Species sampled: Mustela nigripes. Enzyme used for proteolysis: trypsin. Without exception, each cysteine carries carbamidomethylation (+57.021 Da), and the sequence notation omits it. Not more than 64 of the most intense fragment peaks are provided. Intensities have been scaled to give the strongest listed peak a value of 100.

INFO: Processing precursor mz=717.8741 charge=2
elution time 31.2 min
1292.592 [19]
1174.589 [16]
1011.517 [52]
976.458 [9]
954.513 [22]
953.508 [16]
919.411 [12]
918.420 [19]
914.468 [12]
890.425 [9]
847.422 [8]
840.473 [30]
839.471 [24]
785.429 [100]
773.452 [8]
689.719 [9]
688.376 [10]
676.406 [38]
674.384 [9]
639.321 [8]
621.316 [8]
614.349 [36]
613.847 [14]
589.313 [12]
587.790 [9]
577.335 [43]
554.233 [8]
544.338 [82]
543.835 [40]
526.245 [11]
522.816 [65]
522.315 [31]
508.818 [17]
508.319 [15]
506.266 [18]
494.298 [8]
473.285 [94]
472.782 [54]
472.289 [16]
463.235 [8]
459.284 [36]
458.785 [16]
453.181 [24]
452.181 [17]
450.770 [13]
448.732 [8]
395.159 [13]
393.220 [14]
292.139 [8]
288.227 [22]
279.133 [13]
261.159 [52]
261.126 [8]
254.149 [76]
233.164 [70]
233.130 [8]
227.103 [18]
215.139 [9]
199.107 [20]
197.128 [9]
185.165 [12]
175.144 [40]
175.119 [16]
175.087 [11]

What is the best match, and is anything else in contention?
* LFYPEPGHFSIK: 0.99

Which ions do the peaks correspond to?
233.164 (a2), 261.159 (b2), 292.139 (internal PGH), 393.220 (y7^2), 448.732 (y8-H2O^2), 494.298 (y4), 506.266 (y9^2), 587.790 (y10^2), 639.321 (internal PGHFSI), 688.376 (y6), 785.429 (y7), 914.468 (y8), 1011.517 (y9), 1174.589 (y10)

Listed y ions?
y4, y6, y7, y8, y9 and y10.

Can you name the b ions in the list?
b2.